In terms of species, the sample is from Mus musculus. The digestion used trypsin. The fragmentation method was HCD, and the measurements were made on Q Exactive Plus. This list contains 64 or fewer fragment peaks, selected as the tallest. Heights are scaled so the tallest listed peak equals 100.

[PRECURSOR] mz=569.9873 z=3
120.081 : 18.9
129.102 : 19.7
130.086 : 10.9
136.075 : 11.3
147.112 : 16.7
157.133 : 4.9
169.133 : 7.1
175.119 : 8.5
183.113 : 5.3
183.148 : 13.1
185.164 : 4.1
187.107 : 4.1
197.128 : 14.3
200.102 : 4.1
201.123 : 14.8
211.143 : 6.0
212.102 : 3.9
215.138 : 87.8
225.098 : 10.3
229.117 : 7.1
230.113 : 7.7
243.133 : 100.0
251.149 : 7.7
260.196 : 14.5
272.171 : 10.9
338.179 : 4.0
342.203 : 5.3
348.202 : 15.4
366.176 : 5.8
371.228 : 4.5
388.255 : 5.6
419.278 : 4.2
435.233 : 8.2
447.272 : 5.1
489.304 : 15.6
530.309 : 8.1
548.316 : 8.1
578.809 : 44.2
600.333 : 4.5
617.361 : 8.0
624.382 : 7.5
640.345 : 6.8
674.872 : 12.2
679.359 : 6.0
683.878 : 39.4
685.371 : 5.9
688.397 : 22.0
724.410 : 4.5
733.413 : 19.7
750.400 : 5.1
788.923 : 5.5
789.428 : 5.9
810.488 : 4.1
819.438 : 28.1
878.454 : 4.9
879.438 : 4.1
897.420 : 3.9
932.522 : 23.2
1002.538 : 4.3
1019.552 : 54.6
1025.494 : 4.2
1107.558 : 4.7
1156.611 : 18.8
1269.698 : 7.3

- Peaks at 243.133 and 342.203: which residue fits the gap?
  gap=99.070; residue=valine (V); residue mass=99.068

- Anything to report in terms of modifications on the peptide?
  The answer is no.

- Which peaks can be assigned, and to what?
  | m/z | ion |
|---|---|
| 147.112 | y(1) |
| 260.196 | y(2) |
| 388.255 | y(3) |
| 489.304 | y(4) |
| 617.361 | y(5) |
| 688.397 | y(6) |
| 819.438 | y(7) |
| 932.522 | y(8) |
| 1019.552 | y(9) |
| 1156.611 | y(10) |
| 578.809 | y(10)^2 |
| 1269.698 | y(11) |
| 683.878 | y(12)^2 |
| 733.413 | y(13)^2 |
| 243.133 | b(2) |
| 342.203 | b(3) |
| 129.102 | y(1)-18 |
| 130.086 | y(1)-17 |
| 371.228 | y(3)-17 |
| 600.333 | y(5)-17 |
| 674.872 | y(12)-18^2 |
| 724.410 | y(13)-18^2 |
| 788.923 | y(14)-18^2 |
| 1002.538 | b(9)-18 |
| 215.138 | a(2) |
| 169.133 | int VP-28 |
| 183.113 | int SL-18 |
| 183.148 | int PL-28 |
| 197.128 | int VP |
| 200.102 | int AQ |
| 201.123 | int SL |
| 211.143 | int PL |
| 212.102 | int QT-18 |
| 225.098 | int HS |
| 229.117 | int EV |
| 230.113 | int QT |
| 251.149 | int LH |
| 338.179 | int LHS |
| 348.202 | int PLH |
| 435.233 | int PLHS |
| 447.272 | int VPLH |
| 548.316 | int PLHSL |
| 679.359 | int PLHSLM |
| 789.428 | y(14)-18^2 13C |

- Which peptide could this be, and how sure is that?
  IEVPLHSLMAQTQLK, probability 99%